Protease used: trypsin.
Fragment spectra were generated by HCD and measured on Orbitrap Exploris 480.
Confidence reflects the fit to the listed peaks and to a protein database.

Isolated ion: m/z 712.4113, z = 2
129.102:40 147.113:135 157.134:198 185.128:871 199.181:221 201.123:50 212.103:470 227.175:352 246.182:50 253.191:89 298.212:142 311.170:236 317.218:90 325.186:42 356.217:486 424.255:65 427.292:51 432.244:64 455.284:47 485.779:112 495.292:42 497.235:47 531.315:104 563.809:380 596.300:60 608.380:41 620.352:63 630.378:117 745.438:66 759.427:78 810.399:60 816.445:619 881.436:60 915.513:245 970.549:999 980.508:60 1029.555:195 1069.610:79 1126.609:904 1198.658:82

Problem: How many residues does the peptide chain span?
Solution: 14 residues.

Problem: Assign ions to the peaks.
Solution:
y1-H2O 129.10
y1 147.11
a2 157.13
b2 185.13
PN internal 212.10
y2 246.18
b3 298.21
PNV internal 311.17
y3 317.22
LPN internal 325.19
LPNV internal 424.26
y4 432.24
PNVGE internal 497.24
y5 531.32
y11^2 563.81
PNVGEV internal 596.30
b6 608.38
y12^2 620.35
y6 630.38
y7 759.43
y8 816.45
y9 915.51
y10 1029.56
y11 1126.61

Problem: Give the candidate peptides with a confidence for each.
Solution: LALPNVGEVVDAVK 99%

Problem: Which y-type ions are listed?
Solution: y1, y2, y3, y4, y5, y6, y7, y8, y9, y10, y11 and y12.

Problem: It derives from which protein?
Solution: Pyruvate dehydrogenase E1 component subunit beta (pdhB, Q1MH33, Rhizobium johnstonii), residues 445 to 458; number of other genes with the same peptide: 13.

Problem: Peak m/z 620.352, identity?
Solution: m/z 620.352 is labelled y12^2, which refers to the last 12 residues (LPNVGEVVDAVK), charge 2+.